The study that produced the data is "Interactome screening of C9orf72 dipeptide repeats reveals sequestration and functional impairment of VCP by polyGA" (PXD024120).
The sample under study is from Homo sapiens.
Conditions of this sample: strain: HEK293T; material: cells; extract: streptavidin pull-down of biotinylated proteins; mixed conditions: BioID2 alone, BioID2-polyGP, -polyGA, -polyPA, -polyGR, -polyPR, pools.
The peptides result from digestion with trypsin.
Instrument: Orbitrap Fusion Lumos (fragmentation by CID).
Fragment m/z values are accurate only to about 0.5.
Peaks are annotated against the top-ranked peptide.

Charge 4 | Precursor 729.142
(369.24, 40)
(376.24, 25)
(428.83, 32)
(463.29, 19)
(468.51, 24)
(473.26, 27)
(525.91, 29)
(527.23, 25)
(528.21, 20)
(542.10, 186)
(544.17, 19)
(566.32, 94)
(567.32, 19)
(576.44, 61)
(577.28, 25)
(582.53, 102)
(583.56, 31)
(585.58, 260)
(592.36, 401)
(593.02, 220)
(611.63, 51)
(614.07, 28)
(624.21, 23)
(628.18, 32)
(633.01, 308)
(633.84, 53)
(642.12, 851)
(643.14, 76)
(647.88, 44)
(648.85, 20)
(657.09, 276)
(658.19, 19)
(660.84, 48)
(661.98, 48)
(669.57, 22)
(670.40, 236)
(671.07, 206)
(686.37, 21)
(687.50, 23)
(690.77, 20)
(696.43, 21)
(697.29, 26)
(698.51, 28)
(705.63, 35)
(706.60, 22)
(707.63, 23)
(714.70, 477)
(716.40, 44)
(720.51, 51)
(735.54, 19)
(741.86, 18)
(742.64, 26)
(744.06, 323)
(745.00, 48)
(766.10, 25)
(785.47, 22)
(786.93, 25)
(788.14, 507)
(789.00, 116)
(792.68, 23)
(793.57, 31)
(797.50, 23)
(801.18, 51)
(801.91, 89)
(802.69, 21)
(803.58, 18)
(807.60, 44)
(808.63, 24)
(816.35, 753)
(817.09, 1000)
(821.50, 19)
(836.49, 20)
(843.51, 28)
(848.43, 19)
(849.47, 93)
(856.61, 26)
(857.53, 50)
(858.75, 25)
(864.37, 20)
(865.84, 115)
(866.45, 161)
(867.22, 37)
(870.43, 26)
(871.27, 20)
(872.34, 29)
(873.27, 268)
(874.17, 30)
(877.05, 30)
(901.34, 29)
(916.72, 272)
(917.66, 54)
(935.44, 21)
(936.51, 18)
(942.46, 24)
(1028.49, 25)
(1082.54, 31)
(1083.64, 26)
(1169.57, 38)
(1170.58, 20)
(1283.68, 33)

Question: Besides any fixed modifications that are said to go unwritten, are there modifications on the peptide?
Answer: Yes. Reportable: a TMT 6/10/11-plex tag on K25.

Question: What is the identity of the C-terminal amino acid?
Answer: Lysine [K].

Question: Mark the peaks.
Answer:
y1 +K(+229.16): 376.24
y5: 856.61
y9++: 657.09
y10++ +D: 714.70
y11++ +F: 788.14
y12++ +G: 816.35
y13++ +L: 873.27
y13+++: 582.53
y14++ +S: 916.72
y22+++: 849.47
b3 +VLR: 369.24
b9: 821.50
b10 +N: 935.44
b11 +F: 1082.54
b11++: 542.10
b12 +S: 1169.57
b12++: 585.58
b13++ +L: 642.12
b14++ +G: 670.40
b15++ +F: 744.06
b17++ +DE: 865.84
b13-H2O++: 633.01
y8++ or a6: 592.36
b11 M+1: 1083.64
b12 M+1: 1170.58

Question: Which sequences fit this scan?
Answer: VLRPPGGGSNFSLGFDEPTEQPVRK(+229.16)
Certainty: 99%
Could also be: none